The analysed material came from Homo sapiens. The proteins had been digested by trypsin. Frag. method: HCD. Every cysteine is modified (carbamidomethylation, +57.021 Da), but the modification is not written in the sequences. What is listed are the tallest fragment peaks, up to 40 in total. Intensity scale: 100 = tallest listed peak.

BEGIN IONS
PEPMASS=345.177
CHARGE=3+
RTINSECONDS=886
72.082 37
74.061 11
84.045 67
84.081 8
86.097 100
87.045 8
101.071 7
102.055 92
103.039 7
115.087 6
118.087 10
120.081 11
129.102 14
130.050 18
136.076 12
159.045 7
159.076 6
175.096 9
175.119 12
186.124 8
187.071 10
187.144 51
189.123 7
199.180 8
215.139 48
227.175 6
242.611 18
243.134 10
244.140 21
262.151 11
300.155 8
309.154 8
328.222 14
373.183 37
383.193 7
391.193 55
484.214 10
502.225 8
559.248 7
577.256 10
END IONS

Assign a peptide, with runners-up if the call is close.
TLLEGEESR
Reliability: 0.99

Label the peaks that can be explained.
86.097,imm(L/I)
102.055,imm(E)
84.045,imm(E-H2O)
391.193,y3
187.144,a2
215.139,b2
373.183,y3-H2O
244.140,y2-H2O
328.222,b3
175.119,y1
262.151,y2
74.061,a1
187.071,internal EG
243.134,internal LE
577.256,y5
199.180,internal LL-CO
300.155,internal LEG
502.225,y4-H2O
559.248,y5-H2O
159.076,internal EG-CO
227.175,internal LL